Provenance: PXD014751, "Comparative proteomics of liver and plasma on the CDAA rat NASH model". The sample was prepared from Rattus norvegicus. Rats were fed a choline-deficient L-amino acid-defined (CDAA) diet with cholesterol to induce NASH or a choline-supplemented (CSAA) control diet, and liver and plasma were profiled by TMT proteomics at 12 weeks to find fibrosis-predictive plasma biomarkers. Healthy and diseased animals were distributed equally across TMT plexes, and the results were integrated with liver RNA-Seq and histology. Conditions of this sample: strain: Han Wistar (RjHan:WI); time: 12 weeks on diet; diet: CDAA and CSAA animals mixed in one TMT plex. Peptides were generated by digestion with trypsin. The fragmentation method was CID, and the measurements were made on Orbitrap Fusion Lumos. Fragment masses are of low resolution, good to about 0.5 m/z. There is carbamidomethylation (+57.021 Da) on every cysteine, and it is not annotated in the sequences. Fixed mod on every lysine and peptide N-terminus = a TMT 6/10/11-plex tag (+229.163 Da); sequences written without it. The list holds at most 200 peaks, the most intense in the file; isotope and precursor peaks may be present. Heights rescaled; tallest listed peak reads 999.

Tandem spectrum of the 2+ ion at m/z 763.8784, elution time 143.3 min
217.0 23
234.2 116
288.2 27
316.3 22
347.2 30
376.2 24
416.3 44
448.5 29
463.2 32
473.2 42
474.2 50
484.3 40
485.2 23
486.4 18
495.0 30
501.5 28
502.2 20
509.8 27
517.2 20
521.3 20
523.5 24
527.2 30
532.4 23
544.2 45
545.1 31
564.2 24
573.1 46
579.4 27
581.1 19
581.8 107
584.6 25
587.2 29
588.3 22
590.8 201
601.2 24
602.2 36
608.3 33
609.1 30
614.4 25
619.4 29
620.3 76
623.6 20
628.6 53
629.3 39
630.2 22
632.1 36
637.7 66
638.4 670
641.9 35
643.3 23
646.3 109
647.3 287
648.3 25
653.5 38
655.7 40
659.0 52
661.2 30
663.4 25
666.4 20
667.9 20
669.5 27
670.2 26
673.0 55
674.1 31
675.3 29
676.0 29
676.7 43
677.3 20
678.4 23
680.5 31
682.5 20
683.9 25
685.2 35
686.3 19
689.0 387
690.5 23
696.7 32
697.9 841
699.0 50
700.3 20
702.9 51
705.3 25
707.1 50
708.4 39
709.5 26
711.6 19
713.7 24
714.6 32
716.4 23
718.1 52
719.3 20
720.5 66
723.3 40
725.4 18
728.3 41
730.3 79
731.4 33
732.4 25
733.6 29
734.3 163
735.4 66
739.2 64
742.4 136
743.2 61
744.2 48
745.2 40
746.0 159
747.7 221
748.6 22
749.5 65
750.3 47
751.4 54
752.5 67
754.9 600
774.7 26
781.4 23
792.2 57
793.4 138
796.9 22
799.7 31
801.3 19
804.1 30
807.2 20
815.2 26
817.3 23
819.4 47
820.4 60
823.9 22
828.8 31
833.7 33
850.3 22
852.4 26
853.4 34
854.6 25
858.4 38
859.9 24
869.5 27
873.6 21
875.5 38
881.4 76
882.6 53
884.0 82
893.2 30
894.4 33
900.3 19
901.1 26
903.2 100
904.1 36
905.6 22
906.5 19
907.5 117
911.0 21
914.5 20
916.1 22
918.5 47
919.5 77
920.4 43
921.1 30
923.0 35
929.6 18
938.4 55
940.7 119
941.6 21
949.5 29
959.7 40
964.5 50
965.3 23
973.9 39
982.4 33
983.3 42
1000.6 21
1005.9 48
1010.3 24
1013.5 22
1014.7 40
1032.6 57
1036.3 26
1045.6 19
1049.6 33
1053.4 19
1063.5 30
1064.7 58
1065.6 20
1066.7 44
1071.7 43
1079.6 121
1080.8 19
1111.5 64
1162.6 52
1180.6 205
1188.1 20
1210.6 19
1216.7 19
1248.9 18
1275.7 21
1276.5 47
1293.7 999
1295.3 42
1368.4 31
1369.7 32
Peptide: SVTEFNGDTITN
Match probability: 0.99
Mods: only the fixed ones
Calculated monoisotopic mass: 1525.7463 Da
Intensity explained: 26%
Bonds covered: 9 of 11
Protein match: Fatty acid-binding protein, liver (Fabp1, P02692)
Protein positions: 100-111
Observed mass: 1525.742 Da
Termini: one end was not made by the enzyme
Peak annotations: y2 at 234.2, y3 at 347.2, y6 at 620.3, y7 at 734.3, y8 at 881.4, y10 at 1111.5, b2 at 416.3, b3 at 517.2, b4 at 646.3, b5 at 793.4, b6 at 907.5, b7 at 964.5, b8 at 1079.6, b9 at 1180.6, b10 at 1293.7, b9-H2O at 1162.6, precursor-H2O^2 at 754.9, y7 iso1 at 735.4, y8 iso1 at 882.6